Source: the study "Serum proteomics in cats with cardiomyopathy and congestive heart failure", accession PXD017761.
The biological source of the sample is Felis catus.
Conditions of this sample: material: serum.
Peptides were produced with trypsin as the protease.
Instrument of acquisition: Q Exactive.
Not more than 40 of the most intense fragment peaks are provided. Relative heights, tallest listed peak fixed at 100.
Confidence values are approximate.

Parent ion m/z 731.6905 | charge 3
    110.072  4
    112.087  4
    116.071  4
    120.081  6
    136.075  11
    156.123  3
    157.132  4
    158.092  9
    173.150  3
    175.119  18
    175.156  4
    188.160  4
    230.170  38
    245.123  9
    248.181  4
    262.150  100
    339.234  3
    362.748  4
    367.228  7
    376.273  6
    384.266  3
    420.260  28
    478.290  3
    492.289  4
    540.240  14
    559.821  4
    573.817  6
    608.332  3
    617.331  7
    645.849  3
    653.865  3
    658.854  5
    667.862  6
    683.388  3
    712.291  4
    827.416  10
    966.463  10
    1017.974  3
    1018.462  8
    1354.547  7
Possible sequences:
- (tmt)-HK(tmt)DGSYSTFGDYDSR (confidence 99%)
Chemical formula: C90[13C]8H143N23[15N]2O32; Theoretical neutral mass: 2192.0540 Da; Precursor error: -2.0 ppm; Intensity explained: 83%; Backbone bonds with an ion: 11 of 14; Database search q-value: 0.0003; Protein match: Pregnancy zone protein-like (PZP, A0ABI7YCX2); Residues: 1027-1041; Species: Felis catus; Measured neutral mass: 2192.050 Da
Peak annotations:
    110.072  4 [imm H]
    112.087  4 [imm R-NH3]
    116.071  4 [?]
    120.081  6 [imm F]
    136.075  11 [imm Y]
    156.123  3 [?]
    157.132  4 [?]
    158.092  9 [y1-NH3]
    173.150  3 [?]
    175.119  18 [y1]
    175.156  4 [?]
    188.160  4 [?]
    230.170  38 [intact tag]
    245.123  9 [y2-NH3]
    248.181  4 [?]
    262.150  100 [y2]
    339.234  3 [a1]
    362.748  4 [b2++]
    367.228  7 [b1]
    376.273  6 [?]
    384.266  3 [?]
    420.260  28 [b3++]
    478.290  3 [?]
    492.289  4 [b5++]
    540.240  14 [y4]
    559.821  4 [?]
    573.817  6 [b6++]
    608.332  3 [b7-H2O++]
    617.331  7 [b7++]
    645.849  3 [?]
    653.865  3 [?]
    658.854  5 [b8-H2O++]
    667.862  6 [b8++]
    683.388  3 [?]
    712.291  4 [y6]
    827.416  10 [b11++]
    966.463  10 [b13++]
    1017.974  3 [?]
    1018.462  8 [?]
    1354.547  7 [y12]